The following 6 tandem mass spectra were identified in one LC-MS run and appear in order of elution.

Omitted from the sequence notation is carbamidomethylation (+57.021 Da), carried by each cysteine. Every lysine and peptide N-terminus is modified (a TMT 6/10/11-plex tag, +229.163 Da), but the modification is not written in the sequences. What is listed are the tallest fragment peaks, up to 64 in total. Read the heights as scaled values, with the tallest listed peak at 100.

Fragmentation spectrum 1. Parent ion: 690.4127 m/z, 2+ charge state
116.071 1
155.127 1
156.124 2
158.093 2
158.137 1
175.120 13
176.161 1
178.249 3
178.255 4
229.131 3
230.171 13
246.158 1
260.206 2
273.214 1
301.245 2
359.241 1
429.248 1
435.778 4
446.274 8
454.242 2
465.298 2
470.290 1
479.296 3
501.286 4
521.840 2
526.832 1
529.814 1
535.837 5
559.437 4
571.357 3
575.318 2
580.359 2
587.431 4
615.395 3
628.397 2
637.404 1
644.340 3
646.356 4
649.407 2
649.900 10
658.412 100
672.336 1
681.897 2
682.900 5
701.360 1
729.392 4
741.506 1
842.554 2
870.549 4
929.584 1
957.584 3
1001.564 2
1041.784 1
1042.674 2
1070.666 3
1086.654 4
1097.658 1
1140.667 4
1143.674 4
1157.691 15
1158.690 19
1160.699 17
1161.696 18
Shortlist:
  KM[Oxidation]AESLAR (fairly confident)
Modifications: oxidation on M2 | Precursor mass error: +7.3 ppm | Matched intensity: 50% | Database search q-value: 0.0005
Peak identities:
ion	m/z
y1-NH3	158.093
y1	175.120
y2-NH3	229.131
tag ion	230.171
y2	246.158
y3	359.241
y4-NH3	429.248
y4	446.274
a1	559.437
y5	575.318
b1	587.431
y6	646.356
parent-CH4SO 2+	658.412
parent-NH3 2+	681.897
y7-CH4SO	729.392
b3-CH4SO	741.506
b4-CH4SO	870.549
b5-CH4SO	957.584
b6-CH4SO	1070.666

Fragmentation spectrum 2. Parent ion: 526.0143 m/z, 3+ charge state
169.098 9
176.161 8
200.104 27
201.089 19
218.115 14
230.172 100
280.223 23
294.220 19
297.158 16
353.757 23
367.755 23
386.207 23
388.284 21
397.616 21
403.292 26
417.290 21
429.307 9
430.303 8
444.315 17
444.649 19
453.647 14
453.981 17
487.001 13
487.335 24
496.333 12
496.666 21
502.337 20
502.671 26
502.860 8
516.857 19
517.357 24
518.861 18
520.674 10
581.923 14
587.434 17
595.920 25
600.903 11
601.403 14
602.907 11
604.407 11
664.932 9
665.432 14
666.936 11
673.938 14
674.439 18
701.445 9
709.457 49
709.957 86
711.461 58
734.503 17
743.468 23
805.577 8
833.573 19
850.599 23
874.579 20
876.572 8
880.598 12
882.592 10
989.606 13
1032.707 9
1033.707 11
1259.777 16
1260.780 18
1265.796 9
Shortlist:
  KFVKPAQA (confident)
Modifications: only the fixed ones | Precursor mass error: +5.9 ppm | Matched intensity: 29% | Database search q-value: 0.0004
Peak identities:
ion	m/z
y2-H2O	200.104
y2-NH3	201.089
y2	218.115
tag ion	230.172
b1 2+	294.220
b2 2+	367.755
y4	386.207
b3 2+	417.290
b1	587.434
b4 2+	595.920
b2	734.503
y5	743.468
a3	805.577
b3	833.573
y7	989.606

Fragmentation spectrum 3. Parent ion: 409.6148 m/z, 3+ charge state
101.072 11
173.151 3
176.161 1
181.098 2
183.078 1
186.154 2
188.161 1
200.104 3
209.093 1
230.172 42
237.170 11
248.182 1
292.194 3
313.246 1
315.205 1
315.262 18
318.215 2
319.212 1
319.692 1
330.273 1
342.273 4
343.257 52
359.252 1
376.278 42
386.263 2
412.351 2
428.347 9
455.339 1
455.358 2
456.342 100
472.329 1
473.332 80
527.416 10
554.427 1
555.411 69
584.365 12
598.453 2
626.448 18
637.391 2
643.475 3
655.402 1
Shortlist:
  ILVAQPK (confident)
Modifications: only the fixed ones | Precursor mass error: +5.0 ppm | Matched intensity: 92% | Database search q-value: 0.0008
Peak identities:
ion	m/z
Q immonium	101.072
int(AQ)	200.104
tag ion	230.172
y2 2+	237.170
a1	315.262
b1	343.257
y1-NH3	359.252
y1	376.278
a2	428.347
b2	456.342
y2	473.332
a3	527.416
b3	555.411
y3-NH3	584.365
a4	598.453
b4	626.448
y4-NH3	655.402

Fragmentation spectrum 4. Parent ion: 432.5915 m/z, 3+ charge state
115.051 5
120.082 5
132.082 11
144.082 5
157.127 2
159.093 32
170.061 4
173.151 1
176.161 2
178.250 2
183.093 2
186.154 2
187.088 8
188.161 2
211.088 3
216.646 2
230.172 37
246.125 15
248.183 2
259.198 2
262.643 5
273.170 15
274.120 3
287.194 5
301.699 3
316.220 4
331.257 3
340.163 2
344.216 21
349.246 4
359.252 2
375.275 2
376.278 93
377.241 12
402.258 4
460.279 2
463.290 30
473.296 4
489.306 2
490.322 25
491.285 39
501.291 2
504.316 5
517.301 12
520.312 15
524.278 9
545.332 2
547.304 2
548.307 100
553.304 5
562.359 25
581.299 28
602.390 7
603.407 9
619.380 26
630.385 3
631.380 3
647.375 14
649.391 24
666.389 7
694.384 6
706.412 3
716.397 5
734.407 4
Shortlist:
  GGFGVSWK (confident)
Modifications: only the fixed ones | Precursor mass error: +6.7 ppm | Matched intensity: 71% | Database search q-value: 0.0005
Peak identities:
ion	m/z
F immonium	120.082
W immonium	159.093
tag ion	230.172
int(SW-CO)	246.125
a1	259.198
y2-NH3 2+	273.170
int(SW)	274.120
b1	287.194
a2	316.220
b2	344.216
y1-NH3	359.252
y1	376.278
a3	463.290
b3	491.285
a4	520.312
y2-NH3	545.332
b4	548.307
y2	562.359
a5	619.380
y3-H2O	631.380
b5	647.375
y3	649.391
a6	706.412
b6-H2O	716.397
b6	734.407

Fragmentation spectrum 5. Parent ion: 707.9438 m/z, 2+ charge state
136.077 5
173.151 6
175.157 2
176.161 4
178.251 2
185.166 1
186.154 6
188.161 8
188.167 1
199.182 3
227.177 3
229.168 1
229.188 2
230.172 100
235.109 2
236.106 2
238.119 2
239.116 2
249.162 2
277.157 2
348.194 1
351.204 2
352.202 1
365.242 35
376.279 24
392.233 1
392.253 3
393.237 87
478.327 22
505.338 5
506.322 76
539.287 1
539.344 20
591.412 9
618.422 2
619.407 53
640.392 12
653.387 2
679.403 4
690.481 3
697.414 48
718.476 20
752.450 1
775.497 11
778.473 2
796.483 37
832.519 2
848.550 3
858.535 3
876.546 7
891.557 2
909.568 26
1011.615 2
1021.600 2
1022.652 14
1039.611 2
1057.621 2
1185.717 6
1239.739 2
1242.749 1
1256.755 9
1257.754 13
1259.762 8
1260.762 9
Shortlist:
  YIIVGTYK (confident)
Modifications: only the fixed ones | Precursor mass error: +6.6 ppm | Matched intensity: 85% | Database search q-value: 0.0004
Peak identities:
ion	m/z
Y immonium	136.077
int(II-CO)	199.182
int(II)	227.177
tag ion	230.172
a1	365.242
y1	376.279
b1	393.237
a2	478.327
b2	506.322
y2	539.344
a3	591.412
b3	619.407
y3	640.392
y4-H2O	679.403
a4	690.481
y4	697.414
b4	718.476
b5	775.497
y5-H2O	778.473
y5	796.483
a6	848.550
b6-H2O	858.535
b6	876.546
y6-H2O	891.557
y6	909.568
a7	1011.615
b7-H2O	1021.600
y7	1022.652
b7	1039.611

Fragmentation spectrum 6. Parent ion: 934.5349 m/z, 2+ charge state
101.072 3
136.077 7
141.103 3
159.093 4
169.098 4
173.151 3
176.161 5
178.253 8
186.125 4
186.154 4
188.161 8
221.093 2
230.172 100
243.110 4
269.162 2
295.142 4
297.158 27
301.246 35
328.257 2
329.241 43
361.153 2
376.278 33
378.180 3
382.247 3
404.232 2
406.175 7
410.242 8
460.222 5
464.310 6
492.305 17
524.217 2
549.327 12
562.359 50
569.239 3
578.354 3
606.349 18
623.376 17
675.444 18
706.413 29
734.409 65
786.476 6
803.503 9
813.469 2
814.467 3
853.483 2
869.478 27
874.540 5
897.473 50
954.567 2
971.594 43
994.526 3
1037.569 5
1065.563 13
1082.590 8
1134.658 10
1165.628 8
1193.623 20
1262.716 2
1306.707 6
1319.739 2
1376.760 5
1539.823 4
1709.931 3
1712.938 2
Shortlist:
  VYGGQYPAQIWK (confident)
Modifications: only the fixed ones | Precursor mass error: +8.3 ppm | Matched intensity: 89% | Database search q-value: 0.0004
Peak identities:
ion	m/z
Q immonium	101.072
Y immonium	136.077
int(PA-CO)	141.103
W immonium	159.093
int(PA)	169.098
int(YG)	221.093
tag ion	230.172
int(GGQ)	243.110
int(PAQ)	297.158
a1	301.246
b1	329.241
y1	376.278
int(YGGQ)	406.175
int(PAQI)	410.242
int(QYPA)	460.222
a2	464.310
b2	492.305
b3	549.327
y2	562.359
a4	578.354
b4	606.349
y3	675.444
a5	706.413
b5	734.409
y4-NH3	786.476
y4	803.503
a6	869.478
y5	874.540
b6	897.473
y6-NH3	954.567
y6	971.594
b7	994.526
a8	1037.569
b8	1065.563
y7	1134.658
a9	1165.628
b9	1193.623
y8	1262.716
b10	1306.707
y9	1319.739
y10	1376.760
y11	1539.823

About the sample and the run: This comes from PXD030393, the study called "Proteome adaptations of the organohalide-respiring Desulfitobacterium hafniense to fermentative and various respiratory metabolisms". Organism: Desulfitobacterium hafniense DCB-2. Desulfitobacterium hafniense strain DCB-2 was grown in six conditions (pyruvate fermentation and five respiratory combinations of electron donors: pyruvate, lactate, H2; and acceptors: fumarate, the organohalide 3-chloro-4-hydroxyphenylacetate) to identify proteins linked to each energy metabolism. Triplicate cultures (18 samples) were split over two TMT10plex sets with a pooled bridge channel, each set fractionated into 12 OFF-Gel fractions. Conditions of this sample: strain: DCB-2; material: cells; extract: OFF-Gel peptide fraction; fraction: 12. Protease for the digest: trypsin. Data were collected with HCD fragmentation on Orbitrap Fusion Lumos.